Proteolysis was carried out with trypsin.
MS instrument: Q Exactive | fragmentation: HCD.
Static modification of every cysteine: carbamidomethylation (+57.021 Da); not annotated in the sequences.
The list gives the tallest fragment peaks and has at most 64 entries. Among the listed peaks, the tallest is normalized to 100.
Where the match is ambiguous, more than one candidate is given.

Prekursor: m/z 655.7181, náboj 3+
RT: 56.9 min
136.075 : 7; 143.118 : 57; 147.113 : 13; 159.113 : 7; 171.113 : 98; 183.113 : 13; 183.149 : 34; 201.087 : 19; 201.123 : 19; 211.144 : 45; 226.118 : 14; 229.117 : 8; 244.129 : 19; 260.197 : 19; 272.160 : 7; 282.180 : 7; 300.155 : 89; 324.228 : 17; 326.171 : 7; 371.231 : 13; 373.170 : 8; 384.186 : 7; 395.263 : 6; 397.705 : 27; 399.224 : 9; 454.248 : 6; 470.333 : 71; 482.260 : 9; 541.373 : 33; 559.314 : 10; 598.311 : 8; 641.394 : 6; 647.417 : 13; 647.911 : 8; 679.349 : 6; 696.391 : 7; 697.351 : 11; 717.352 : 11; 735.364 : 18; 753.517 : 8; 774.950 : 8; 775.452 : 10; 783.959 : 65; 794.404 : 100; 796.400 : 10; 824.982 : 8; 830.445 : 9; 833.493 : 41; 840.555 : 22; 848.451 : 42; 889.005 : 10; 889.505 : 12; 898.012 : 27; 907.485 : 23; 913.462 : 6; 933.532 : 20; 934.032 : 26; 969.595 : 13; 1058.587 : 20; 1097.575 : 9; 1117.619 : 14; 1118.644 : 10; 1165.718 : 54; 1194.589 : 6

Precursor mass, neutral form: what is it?
Multiplying (m/z − 1.00728) by 3 gives a neutral mass of 1964.132 Da.

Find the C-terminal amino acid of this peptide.
Lysine (K).

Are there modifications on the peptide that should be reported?
None.

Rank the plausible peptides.
VAEVGTDKPVESVLAPLIK
Conf.: 90%

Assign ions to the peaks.
* 143.118 = a2
* 147.113 = y1
* 171.113 = b2
* 183.149 = internal PL-CO
* 201.087 = internal AE
* 201.123 = internal EV-CO
* 211.144 = internal PL
* 229.117 = internal EV
* 244.129 = internal DK
* 260.197 = y2
* 272.160 = a3
* 282.180 = internal LAP
* 300.155 = b3
* 324.228 = internal PLI
* 326.171 = internal PVE
* 371.231 = a4
* 373.170 = internal VGTD
* 395.263 = internal LAPL
* 399.224 = b4
* 470.333 = y4
* 541.373 = y5
* 753.517 = y7
* 774.950 = y15-H2O^2
* 775.452 = y15-NH3^2
* 783.959 = y15^2
* 824.982 = y16-NH3^2
* 833.493 = y16^2
* 840.555 = y8
* 889.005 = y17-H2O^2
* 889.505 = y17-NH3^2
* 898.012 = y17^2
* 933.532 = y18^2
* 934.032 = y18^2 M+1
* 969.595 = y9
* 1165.718 = y11
* 1194.589 = b12-H2O
Further peaks fit a co-eluting peptide: KFTDVGSIPILPSQSFTK (3+), giving y4 482.260, y6 697.351, b7 735.364, y7 794.404, b8 848.451, y8 907.485, b10 1058.587, y10 1117.619